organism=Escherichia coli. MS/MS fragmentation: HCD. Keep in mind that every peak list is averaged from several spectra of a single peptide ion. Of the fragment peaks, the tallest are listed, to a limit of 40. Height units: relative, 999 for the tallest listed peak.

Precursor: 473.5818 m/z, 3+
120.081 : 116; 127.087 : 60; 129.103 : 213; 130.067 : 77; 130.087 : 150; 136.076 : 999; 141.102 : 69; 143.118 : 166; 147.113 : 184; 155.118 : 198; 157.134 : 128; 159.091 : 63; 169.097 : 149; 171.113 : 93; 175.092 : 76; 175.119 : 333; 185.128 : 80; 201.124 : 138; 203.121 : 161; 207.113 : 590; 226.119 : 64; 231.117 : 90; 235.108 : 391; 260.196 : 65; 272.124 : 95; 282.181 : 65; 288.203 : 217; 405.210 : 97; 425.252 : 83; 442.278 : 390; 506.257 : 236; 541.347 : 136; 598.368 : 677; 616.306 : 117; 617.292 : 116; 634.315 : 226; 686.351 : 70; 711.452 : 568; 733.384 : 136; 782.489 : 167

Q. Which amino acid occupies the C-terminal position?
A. Arginine (R).

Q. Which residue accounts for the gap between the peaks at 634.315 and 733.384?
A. Subtraction gives 99.069, which matches the residue mass of valine (V) (99.068).

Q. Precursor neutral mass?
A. Applying (m/z − 1.00728) × 3 yields 1417.724 Da.

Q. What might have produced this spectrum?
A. VMALDGVVQTTER [99%]

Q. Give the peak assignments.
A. 175.119 -> y1+ | 405.210 -> y3+ | 506.257 -> y4+ | 634.315 -> y5+ | 733.384 -> y6+ | 231.117 -> b2+ | 686.351 -> b7+ | 616.306 -> y5-H2O+ | 617.292 -> y5-NH3+ | 203.121 -> a2+

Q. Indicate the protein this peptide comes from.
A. Polyamine aminopropyltransferase (speE, P09158), residues 46 to 58.

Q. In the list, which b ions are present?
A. b2 and b7.